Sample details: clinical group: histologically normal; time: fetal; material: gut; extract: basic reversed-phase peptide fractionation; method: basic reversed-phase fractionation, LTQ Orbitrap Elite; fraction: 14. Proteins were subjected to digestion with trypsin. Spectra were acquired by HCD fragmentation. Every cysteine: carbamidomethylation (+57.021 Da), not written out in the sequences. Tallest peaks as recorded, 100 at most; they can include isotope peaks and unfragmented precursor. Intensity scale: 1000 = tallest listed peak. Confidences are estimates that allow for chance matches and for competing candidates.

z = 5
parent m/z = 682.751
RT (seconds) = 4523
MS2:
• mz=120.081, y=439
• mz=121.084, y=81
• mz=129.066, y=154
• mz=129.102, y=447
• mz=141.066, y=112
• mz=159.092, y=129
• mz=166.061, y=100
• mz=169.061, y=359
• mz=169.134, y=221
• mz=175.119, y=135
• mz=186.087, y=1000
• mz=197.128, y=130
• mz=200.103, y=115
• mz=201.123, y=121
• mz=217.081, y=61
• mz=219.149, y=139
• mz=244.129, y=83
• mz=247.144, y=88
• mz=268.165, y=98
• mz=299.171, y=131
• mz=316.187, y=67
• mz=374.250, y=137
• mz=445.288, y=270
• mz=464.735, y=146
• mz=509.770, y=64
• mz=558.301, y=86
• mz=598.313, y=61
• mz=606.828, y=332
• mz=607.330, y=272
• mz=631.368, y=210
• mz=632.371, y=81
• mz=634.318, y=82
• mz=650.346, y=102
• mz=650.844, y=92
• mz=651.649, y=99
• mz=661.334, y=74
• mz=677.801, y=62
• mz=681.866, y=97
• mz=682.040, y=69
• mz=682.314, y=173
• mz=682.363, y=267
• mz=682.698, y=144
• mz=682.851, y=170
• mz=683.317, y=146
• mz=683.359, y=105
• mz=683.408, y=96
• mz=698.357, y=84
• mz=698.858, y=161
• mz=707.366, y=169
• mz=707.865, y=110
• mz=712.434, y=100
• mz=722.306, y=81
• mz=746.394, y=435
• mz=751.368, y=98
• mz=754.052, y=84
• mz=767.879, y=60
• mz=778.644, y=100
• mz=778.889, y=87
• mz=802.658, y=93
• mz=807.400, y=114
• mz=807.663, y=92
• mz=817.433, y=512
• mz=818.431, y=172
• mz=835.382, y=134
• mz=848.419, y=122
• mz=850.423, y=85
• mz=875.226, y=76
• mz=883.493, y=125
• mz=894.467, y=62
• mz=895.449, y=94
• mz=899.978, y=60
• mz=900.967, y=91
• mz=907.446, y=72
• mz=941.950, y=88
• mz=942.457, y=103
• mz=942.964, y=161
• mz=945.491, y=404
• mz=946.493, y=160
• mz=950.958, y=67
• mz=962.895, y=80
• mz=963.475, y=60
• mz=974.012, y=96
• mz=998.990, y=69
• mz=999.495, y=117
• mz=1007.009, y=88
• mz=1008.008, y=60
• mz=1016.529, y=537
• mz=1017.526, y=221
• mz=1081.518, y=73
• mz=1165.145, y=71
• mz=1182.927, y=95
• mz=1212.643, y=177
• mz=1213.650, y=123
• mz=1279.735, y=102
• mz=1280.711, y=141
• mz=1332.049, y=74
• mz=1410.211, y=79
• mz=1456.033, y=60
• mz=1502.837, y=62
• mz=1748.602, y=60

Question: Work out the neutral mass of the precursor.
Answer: 3408.719 Da = 5 × (m/z − 1.00728).

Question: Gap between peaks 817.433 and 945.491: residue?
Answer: Spacing 128.058 -> glutamine (Q), residue mass 128.059.

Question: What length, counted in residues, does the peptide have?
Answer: The peptide has 30 residues.

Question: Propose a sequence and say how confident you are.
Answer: GQLSDDEKFLFVDKNFINSPVAQADWAAKR, near certain, 99%

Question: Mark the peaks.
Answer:
175.119: y1
374.250: y3
445.288: y4
631.368: y5
316.187: y5++
746.394: y6
817.433: y7
945.491: y8
1016.529: y9
558.301: y10++
1212.643: y11
606.828: y11++
650.346: y12++
707.366: y13++
894.467: y16++
186.087: b2
299.171: b3
464.735: y8-NH3++
999.495: y9-NH3
598.313: y11-NH3++
698.357: y13-H2O++
698.858: y13-NH3++
169.061: b2-NH3
169.134: internal-PV-CO
197.128: internal-PV
200.103: internal-AQ
201.123: internal-LS
219.149: internal-FV-CO
244.129: internal-DK
247.144: internal-FV
268.165: internal-PVA
120.081: immonium F
159.092: immonium W
121.084: immonium F M+1
607.330: y11++ M+1
632.371: y5 M+1
650.844: y12++ M+1
707.865: y13++ M+1
818.431: y7 M+1
946.493: y8 M+1
1017.526: y9 M+1
1213.650: y11 M+1

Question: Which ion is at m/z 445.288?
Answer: The annotation at m/z 445.288 is y4, which stands for the last 4 residues (AAKR), charge 1+.

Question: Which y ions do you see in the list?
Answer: y1, y3, y4, y5, y6, y7, y8, y9, y10, y11, y12, y13 and y16.

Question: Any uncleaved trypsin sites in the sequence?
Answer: The missed-cleavage count is 3, with no cut after K8, K14 and K29.

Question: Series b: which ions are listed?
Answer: b2 and b3.